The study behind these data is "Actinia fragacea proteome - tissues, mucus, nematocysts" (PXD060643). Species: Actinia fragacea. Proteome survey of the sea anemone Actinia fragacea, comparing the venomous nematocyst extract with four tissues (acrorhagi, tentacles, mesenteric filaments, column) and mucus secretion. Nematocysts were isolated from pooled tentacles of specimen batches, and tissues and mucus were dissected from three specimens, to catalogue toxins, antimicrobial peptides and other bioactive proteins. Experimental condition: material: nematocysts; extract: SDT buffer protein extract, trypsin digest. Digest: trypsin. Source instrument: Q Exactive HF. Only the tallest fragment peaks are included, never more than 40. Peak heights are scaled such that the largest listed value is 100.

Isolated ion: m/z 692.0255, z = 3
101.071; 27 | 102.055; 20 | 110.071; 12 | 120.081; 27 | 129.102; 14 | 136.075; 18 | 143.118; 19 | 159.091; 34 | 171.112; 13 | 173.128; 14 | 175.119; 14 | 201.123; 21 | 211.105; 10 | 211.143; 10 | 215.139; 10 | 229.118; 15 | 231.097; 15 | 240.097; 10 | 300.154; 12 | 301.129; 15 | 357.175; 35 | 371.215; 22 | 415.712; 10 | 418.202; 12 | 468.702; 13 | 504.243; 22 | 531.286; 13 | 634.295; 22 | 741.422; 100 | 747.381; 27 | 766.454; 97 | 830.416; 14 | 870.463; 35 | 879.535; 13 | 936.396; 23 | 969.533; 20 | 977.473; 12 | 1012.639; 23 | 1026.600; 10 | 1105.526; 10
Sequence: HYFSVLTEQVEPLLNER
Reliability: 0.99
Mods: none | Molecular formula: C94H144N24O29 | Theoretical neutral mass: 2073.0531 Da | Mass error: +0.8 ppm | Protein: Uncharacterized protein LOC116308077 (LOC116308077, A0A6P8J941) | Location: 594-610
Labelled peaks: imm Q 101.071, imm E 102.055, imm H 110.071, imm F 120.081, imm Y 136.075, y1 175.119, VE-CO internal 201.123, VE-H2O internal 211.105, PL internal 211.143, LT internal 215.139, VE internal 229.118, TE internal 231.097, b2 301.129, EQV internal 357.175, y6++ 371.215, b7-H2O++ 415.712, y3 418.202, y4 531.286, b5 634.295, y6 741.422, b6 747.381, b7-H2O 830.416, y7 870.463, y8 969.533, b8 977.473, b9 1105.526